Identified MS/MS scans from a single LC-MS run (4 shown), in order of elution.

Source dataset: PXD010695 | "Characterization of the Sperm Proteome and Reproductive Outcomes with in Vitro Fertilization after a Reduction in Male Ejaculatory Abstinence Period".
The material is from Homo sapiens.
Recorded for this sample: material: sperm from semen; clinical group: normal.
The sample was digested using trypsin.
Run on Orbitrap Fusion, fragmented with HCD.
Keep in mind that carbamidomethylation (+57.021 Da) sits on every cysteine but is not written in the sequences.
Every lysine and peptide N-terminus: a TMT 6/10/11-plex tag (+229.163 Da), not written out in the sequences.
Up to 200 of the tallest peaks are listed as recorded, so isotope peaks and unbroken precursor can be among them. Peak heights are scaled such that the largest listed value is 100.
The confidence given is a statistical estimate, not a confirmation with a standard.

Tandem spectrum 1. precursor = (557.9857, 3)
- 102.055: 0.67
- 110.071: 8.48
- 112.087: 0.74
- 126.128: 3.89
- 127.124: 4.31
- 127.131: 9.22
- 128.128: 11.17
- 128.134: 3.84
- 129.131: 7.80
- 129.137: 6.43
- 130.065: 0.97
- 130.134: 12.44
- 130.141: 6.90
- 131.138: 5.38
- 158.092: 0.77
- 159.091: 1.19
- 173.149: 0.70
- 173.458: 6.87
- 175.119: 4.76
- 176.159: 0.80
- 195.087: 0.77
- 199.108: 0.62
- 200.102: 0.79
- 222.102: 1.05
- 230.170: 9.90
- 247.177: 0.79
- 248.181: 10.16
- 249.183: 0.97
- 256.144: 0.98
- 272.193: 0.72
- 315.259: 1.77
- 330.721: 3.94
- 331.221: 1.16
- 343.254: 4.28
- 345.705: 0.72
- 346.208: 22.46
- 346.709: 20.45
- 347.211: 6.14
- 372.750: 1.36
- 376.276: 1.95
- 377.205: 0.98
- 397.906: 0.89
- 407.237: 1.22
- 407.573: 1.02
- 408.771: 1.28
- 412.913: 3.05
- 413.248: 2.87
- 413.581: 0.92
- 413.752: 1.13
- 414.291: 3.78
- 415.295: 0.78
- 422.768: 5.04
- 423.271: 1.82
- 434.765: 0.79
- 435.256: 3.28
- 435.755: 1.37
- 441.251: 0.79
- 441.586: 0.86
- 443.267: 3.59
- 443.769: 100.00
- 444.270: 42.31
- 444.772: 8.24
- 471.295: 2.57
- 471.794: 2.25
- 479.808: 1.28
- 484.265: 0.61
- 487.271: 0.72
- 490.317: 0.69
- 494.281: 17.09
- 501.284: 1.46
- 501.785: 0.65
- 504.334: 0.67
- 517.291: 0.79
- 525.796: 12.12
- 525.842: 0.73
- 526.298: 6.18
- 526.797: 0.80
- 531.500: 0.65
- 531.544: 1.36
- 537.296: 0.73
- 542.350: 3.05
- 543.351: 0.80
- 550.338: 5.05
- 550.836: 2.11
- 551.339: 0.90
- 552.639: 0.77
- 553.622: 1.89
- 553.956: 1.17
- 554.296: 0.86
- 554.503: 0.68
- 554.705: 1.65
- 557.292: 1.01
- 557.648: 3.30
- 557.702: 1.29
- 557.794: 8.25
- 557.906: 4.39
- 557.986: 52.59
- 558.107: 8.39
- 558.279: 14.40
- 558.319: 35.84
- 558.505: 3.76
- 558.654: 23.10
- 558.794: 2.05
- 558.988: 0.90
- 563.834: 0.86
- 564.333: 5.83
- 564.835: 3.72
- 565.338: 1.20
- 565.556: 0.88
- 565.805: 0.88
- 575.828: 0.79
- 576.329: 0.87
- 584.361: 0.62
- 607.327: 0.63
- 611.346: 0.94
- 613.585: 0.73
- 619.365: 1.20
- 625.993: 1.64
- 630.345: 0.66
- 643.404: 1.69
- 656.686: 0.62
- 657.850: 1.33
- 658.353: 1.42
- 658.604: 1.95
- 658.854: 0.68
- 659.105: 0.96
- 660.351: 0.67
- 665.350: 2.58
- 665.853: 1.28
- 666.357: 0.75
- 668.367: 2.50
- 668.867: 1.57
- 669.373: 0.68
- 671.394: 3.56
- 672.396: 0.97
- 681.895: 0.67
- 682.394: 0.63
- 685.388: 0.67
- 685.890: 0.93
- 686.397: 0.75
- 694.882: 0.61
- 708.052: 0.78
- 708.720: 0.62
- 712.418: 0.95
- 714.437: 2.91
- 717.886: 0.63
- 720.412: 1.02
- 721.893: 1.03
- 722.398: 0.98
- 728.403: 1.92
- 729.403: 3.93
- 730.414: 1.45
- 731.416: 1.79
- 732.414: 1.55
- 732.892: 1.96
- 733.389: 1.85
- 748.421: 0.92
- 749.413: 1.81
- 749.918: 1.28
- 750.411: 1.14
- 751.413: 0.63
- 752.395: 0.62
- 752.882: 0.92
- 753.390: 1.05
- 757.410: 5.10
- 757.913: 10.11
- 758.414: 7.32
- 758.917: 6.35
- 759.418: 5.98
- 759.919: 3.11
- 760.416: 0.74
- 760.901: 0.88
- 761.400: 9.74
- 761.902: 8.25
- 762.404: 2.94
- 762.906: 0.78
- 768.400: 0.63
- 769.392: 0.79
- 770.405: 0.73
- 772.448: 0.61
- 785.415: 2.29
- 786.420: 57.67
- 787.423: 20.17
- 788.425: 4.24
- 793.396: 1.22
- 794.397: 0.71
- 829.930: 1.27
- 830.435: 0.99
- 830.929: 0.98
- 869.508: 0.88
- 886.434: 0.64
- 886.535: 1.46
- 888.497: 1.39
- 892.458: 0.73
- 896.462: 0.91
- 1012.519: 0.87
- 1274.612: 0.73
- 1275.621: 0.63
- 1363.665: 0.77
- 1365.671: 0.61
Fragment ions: 443.769 (y5++) | 786.420 (b5) | 557.986 (precursor+++) | 444.270 (y5++ M+1) | 558.319 (precursor+++ M+1) | 558.654 (precursor+++ M+2) | 787.423 (b5 M+1) | 130.134 (tag reporter) | 128.128 (tag reporter) | 230.170 (intact tag) | 127.131 (tag reporter) | 444.772 (y5++ M+2) | 129.131 (tag reporter) | 130.141 (tag reporter) | 129.137 (tag reporter) | 131.138 (tag reporter) | 175.119 (y1) | 127.124 (tag reporter) | 343.254 (b1) | 788.425 (b5 M+2) | 330.721 (y3++) | 126.128 (tag reporter) | 128.134 (tag reporter) | 414.291 (b2) | 671.394 (b4) | 435.256 (y5-NH3++) | 542.350 (b3) | 665.350 (y9++) | 749.413 (b9++) | 315.259 (a1) | 643.404 (y3-NH3) | 501.284 (y6++) | 886.535 (y5) | 435.755 (y5-NH3++ M+1) | 749.918 (b9++ M+1) | 665.853 (y9++ M+1) | 331.221 (y3++ M+1) | 672.396 (b4 M+1) | 712.418 (int(PEKQ)) | 685.890 (b8++ M+1) | 558.988 (precursor+++ M+3) | 869.508 (y5-NH3) | 565.805 (y7++) | 1012.519 (b7) | 543.351 (b3 M+1) | 200.102 (int(AQ)) | 434.765 (y5-H2O++) | 769.392 (b5-NH3) | 415.295 (b2 M+1) | 158.092 (y1-NH3) | 686.397 (b8++ M+2) | 666.357 (y9++ M+2) | 112.087 (R-NH3 immonium) | 102.055 (E immonium) | 685.388 (b8++) | 501.785 (y6++ M+1) | 584.361 (int(PEK)) | 772.448 (y4-NH3)
Assignment: IAQEDPEKQR
Confidence: 0.99
Precursor mass error: -0.3 ppm; Matched intensity: 57%; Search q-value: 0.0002; Organism: Homo sapiens; Order taken from the database: P6-E7

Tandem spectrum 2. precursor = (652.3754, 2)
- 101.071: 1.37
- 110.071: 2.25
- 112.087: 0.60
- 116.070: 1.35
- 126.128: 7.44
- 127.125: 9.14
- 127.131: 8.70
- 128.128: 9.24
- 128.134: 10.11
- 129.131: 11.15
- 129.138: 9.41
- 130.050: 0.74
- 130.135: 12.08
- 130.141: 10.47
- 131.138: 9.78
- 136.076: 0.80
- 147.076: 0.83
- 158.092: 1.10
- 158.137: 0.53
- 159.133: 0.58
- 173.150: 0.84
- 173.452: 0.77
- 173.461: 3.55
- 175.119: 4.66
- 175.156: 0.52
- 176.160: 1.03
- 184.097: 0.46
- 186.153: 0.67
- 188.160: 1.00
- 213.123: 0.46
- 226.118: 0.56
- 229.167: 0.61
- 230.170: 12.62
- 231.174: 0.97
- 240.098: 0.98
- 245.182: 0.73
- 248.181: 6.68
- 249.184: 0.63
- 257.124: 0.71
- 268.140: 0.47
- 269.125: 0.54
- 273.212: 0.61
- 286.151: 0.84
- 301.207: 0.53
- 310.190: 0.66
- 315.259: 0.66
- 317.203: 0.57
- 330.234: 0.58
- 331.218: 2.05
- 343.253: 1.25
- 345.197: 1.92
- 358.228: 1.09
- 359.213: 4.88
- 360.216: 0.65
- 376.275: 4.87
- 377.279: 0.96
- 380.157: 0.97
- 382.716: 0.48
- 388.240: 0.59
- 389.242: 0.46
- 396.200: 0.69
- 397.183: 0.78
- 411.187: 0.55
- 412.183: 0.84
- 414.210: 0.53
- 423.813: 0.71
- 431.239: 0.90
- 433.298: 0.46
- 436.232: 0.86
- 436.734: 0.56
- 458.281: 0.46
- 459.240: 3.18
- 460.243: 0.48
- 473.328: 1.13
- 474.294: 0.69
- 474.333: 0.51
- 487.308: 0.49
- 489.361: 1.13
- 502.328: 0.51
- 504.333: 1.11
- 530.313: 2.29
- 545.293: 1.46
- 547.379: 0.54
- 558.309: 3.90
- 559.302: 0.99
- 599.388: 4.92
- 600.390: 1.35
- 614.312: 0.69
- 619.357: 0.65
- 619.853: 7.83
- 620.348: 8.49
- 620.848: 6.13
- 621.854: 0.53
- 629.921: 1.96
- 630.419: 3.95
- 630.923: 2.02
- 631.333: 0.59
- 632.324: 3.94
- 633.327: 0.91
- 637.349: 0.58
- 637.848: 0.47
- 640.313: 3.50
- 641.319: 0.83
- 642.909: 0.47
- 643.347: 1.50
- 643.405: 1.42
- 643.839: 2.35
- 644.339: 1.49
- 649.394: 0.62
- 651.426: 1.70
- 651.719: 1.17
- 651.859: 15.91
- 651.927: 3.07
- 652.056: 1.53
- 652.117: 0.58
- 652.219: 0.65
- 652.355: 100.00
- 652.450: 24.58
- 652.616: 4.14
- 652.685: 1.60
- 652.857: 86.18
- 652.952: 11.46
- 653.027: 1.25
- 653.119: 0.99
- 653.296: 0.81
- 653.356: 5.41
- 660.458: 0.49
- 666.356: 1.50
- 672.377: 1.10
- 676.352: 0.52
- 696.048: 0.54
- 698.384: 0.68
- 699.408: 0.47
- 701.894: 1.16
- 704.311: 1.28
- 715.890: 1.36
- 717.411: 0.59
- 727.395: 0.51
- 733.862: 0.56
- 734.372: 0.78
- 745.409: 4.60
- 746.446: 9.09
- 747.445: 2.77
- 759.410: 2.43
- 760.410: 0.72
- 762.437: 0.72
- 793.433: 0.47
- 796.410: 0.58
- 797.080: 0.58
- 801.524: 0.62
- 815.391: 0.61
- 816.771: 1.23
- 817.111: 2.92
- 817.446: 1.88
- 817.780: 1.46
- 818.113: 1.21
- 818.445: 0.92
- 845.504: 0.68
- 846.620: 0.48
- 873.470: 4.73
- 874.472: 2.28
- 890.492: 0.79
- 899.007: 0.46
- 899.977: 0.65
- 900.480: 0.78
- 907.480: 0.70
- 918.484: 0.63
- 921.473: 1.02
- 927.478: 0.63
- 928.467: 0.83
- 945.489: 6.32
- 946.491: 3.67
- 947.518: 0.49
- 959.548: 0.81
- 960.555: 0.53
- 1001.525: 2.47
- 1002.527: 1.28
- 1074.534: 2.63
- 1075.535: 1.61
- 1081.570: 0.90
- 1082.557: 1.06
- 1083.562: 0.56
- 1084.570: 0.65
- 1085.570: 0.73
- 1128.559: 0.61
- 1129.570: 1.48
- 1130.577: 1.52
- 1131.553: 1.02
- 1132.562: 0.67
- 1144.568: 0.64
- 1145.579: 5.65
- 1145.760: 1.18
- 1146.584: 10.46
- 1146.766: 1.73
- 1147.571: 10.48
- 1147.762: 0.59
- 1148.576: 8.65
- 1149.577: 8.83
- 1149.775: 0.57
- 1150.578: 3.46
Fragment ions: 230.170 (intact tag) | 130.135 (tag reporter) | 129.131 (tag reporter) | 130.141 (tag reporter) | 128.134 (tag reporter) | 131.138 (tag reporter) | 129.138 (tag reporter) | 128.128 (tag reporter) | 127.125 (tag reporter) | 746.446 (y4) | 127.131 (tag reporter) | 126.128 (tag reporter) | 376.275 (y1) | 558.309 (b3) | 459.240 (b2) | 747.445 (y4 M+1) | 530.313 (a3) | 345.197 (b1) | 489.361 (y2) | 231.174 (intact tag M+1) | 377.279 (y1 M+1) | 431.239 (a2) | 928.467 (b6) | 959.548 (y6) | 900.480 (a6) | 845.504 (y5) | 649.394 (y3) | 815.391 (b5) | 637.349 (b4-H2O) | 317.203 (a1) | 960.555 (y6 M+1) | 460.243 (b2 M+1)
Assignment: DNVPCLK
Confidence: 0.90
Precursor mass error: -0.7 ppm; Matched intensity: 23%; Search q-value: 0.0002; Organism: Homo sapiens; Order taken from the database: none
Likely co-fragmented peptide: EWSLQQQR, charge 2, m/z 652.35; its peaks: 175.119 (y1) | 545.293 (b2) | 632.324 (b3) | 672.377 (y5) | 745.409 (b4) | 759.410 (y6) | 873.470 (b5) | 945.489 (y7) | 1001.525 (b6)

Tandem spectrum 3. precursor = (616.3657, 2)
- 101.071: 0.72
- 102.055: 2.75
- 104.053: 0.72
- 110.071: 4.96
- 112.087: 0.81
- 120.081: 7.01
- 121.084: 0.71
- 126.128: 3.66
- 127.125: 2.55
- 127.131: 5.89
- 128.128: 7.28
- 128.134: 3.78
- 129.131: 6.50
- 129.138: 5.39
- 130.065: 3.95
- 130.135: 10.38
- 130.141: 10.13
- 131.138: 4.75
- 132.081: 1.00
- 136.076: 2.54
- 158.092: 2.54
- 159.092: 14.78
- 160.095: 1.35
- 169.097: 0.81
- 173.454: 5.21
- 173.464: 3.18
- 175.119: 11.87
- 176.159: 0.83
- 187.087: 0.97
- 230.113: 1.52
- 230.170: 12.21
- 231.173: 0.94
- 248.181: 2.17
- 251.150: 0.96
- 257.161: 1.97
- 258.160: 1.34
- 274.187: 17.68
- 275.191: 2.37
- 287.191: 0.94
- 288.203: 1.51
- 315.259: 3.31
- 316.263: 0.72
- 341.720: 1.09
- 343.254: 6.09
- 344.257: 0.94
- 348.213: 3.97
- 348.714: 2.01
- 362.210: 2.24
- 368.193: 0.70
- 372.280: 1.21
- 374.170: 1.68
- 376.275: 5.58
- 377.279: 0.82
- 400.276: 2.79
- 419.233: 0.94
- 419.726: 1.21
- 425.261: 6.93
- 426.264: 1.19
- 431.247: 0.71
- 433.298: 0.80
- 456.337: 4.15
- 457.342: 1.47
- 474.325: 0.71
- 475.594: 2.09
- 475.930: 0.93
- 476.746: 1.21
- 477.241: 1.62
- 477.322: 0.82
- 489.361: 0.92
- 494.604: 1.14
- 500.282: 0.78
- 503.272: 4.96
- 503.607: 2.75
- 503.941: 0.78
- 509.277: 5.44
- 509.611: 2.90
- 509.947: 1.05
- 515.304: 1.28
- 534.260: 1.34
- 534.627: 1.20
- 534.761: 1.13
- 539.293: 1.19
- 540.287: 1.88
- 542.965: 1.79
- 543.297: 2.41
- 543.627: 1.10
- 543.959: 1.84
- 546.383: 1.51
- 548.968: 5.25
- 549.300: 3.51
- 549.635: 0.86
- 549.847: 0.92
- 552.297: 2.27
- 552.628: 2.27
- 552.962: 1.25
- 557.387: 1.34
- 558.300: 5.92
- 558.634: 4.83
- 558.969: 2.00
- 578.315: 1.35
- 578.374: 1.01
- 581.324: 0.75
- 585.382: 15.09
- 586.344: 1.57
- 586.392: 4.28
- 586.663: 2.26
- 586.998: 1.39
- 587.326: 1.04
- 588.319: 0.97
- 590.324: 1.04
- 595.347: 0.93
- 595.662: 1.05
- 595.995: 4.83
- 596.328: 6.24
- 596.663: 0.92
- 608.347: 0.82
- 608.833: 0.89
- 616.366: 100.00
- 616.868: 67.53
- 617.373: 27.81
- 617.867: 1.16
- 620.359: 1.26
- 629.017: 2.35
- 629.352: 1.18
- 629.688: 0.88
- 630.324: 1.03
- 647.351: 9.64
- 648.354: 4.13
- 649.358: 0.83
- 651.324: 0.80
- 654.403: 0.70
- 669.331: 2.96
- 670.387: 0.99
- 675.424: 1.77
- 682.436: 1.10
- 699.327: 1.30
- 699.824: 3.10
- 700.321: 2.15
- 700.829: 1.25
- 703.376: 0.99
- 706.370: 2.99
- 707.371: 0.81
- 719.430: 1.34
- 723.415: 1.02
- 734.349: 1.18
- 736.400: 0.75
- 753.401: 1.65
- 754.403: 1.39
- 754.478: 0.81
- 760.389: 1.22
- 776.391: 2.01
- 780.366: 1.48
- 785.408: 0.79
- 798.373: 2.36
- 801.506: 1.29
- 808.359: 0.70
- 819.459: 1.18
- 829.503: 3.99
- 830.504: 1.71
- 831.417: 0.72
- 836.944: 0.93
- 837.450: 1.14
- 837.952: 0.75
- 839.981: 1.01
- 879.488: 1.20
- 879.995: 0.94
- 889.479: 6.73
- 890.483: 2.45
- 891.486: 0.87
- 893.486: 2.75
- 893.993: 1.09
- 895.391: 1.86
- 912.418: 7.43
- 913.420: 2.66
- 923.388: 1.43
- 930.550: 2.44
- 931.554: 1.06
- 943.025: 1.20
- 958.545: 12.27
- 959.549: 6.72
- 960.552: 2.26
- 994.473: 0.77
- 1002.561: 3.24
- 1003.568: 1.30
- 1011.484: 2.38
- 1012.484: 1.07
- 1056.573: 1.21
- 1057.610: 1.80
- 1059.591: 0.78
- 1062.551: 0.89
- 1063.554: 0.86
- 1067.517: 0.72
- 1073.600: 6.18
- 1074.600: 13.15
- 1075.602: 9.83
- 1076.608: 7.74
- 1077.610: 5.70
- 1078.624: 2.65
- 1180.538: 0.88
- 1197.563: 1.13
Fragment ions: 616.366 (precursor++) | 616.868 (precursor++ M+1) | 617.373 (precursor++ M+2) | 274.187 (y2) | 585.382 (b3) | 958.545 (b6) | 230.170 (intact tag) | 175.119 (y1) | 130.135 (tag reporter) | 130.141 (tag reporter) | 647.351 (y5) | 128.128 (tag reporter) | 120.081 (F immonium) | 889.479 (y7) | 959.549 (b6 M+1) | 129.131 (tag reporter) | 343.254 (b1) | 127.131 (tag reporter) | 129.138 (tag reporter) | 131.138 (tag reporter) | 456.337 (b2) | 648.354 (y5 M+1) | 829.503 (b5) | 128.134 (tag reporter) | 126.128 (tag reporter) | 315.259 (a1) | 102.055 (E immonium) | 127.125 (tag reporter) | 158.092 (y1-NH3) | 890.483 (y7 M+1) | 930.550 (a6) | 275.191 (y2 M+1) | 960.552 (b6 M+2) | 776.391 (y6) | 257.161 (y2-NH3) | 1057.610 (b7) | 830.504 (b5 M+1) | 374.170 (int(EPF)) | 457.342 (b2 M+1) | 557.387 (a3) | 801.506 (a5) | 682.436 (b4) | 931.554 (a6 M+1) | 630.324 (y5-NH3) | 344.257 (b1 M+1) | 231.173 (intact tag M+1) | 891.486 (y7 M+2) | 649.358 (y5 M+2) | 112.087 (R-NH3 immonium) | 316.263 (a1 M+1) | 121.084 (F immonium M+1)
Assignment: LLEPFEVR
Confidence: 0.99
Precursor mass error: -0.5 ppm; Matched intensity: 57%; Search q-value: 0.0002; Organism: Homo sapiens; Order taken from the database: none

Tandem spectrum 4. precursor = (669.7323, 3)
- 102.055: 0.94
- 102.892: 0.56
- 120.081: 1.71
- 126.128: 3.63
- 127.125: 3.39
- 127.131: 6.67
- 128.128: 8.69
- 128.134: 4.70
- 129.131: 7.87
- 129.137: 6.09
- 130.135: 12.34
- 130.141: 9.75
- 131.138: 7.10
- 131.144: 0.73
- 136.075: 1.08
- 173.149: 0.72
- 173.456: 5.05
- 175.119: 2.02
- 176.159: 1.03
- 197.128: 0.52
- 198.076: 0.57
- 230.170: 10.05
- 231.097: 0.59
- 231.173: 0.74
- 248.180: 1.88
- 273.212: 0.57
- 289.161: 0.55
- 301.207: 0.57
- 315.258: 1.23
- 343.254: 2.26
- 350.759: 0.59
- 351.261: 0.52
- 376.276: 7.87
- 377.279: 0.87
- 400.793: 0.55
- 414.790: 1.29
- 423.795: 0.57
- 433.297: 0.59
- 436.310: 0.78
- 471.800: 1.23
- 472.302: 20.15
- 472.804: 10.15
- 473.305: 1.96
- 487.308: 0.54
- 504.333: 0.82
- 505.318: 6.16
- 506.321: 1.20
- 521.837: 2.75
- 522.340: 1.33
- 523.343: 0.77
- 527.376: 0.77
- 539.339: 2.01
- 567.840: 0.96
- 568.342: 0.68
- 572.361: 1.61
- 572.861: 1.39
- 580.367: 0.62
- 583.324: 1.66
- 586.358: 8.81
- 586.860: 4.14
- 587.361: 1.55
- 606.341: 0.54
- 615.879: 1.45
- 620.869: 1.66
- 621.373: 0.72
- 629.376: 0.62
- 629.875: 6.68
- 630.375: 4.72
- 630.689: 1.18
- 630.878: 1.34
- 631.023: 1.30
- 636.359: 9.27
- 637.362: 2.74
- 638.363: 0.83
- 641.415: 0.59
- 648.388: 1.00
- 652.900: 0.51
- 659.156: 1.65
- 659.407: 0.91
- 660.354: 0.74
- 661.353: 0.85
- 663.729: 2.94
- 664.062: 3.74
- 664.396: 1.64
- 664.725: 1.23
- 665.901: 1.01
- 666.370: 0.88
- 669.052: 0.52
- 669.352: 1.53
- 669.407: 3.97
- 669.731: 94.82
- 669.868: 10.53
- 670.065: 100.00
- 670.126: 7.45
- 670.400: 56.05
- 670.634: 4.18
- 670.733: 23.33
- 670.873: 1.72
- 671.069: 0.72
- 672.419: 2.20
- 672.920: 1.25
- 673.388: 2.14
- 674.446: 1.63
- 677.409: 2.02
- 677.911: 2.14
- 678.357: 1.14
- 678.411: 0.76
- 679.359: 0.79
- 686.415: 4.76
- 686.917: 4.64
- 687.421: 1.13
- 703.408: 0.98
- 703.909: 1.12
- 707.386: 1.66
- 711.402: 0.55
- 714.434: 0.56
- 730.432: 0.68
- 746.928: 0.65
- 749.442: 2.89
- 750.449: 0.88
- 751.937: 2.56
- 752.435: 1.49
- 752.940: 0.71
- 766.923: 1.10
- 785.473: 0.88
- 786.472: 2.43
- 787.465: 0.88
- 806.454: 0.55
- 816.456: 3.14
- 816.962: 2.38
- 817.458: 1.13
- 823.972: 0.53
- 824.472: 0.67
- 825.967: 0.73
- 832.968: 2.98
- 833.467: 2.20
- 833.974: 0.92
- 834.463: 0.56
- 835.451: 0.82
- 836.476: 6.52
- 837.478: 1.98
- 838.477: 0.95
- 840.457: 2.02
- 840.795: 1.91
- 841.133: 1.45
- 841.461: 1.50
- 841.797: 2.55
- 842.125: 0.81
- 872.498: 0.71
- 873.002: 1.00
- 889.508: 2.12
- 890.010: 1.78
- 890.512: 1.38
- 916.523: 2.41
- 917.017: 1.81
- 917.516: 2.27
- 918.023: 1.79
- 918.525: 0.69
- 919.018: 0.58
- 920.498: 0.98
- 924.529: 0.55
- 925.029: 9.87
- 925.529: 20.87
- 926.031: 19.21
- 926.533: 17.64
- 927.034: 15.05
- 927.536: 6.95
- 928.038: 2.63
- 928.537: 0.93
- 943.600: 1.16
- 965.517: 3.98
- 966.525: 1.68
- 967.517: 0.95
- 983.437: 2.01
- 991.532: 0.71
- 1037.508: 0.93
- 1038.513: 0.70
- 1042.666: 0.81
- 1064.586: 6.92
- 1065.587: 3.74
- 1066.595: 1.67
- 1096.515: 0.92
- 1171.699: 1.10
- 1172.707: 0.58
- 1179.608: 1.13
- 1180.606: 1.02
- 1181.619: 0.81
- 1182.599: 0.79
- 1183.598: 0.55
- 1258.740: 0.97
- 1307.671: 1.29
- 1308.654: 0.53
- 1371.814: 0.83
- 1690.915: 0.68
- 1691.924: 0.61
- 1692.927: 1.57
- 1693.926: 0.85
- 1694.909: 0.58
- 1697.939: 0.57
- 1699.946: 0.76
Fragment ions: 670.065 (precursor+++ M+1) | 669.731 (precursor+++) | 670.400 (precursor+++ M+2) | 670.733 (precursor+++ M+3) | 472.302 (b4++) | 130.135 (tag reporter) | 472.804 (b4++ M+1) | 230.170 (intact tag) | 130.141 (tag reporter) | 636.359 (y3) | 586.358 (b6++) | 128.128 (tag reporter) | 129.131 (tag reporter) | 376.276 (y1) | 131.138 (tag reporter) | 1064.586 (y7) | 629.875 (b7++) | 127.131 (tag reporter) | 836.476 (y5) | 505.318 (y2) | 129.137 (tag reporter) | 686.415 (b8++) | 630.375 (b7++ M+1) | 128.134 (tag reporter) | 686.917 (b8++ M+1) | 586.860 (b6++ M+1) | 965.517 (y6) | 664.062 (precursor-H2O+++ M+1) | 1065.587 (y7 M+1) | 126.128 (tag reporter) | 127.125 (tag reporter) | 816.456 (b10++) | 832.968 (y10++) | 663.729 (precursor-H2O+++) | 749.442 (y4) | 521.837 (b5++) | 637.362 (y3 M+1) | 751.937 (b9++) | 816.962 (b10++ M+1) | 343.254 (b1) | 833.467 (y10++ M+1) | 677.911 (b8-H2O++ M+1) | 677.409 (b8-H2O++) | 837.478 (y5 M+1) | 473.305 (b4++ M+2) | 966.525 (y6 M+1) | 1066.595 (y7 M+2) | 620.869 (b7-H2O++) | 664.396 (precursor-H2O+++ M+2) | 587.361 (b6++ M+2) | 752.435 (b9++ M+1) | 630.878 (b7++ M+2) | 522.340 (b5++ M+1) | 414.790 (b3++) | 1307.671 (y9) | 315.258 (a1) | 664.725 (precursor-H2O+++ M+3) | 506.321 (y2 M+1) | 943.600 (b4) | 687.421 (b8++ M+2) | 817.458 (b10++ M+2) | 1179.608 (y8) | 1171.699 (b6) | 1180.606 (y8 M+1) | 1258.740 (b7) | 838.477 (y5 M+2) | 102.055 (E immonium) | 833.974 (y10++ M+2) | 750.449 (y4 M+1) | 377.279 (y1 M+1) | 638.363 (y3 M+2) | 1371.814 (b8) | 1181.619 (y8 M+2) | 1042.666 (b5) | 678.411 (b8-H2O++ M+2) | 231.173 (intact tag M+1) | 131.144 (tag reporter) | 621.373 (b7-H2O++ M+1) | 752.940 (b9++ M+2) | 350.759 (b2++) | 1172.707 (b6 M+1) | 487.308 (y2-H2O) | 351.261 (b2++ M+1)
Assignment: IKQDVESLMEK
Confidence: 0.99
Precursor mass error: +3.0 ppm; Matched intensity: 70%; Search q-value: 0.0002; Organism: Homo sapiens; Order taken from the database: none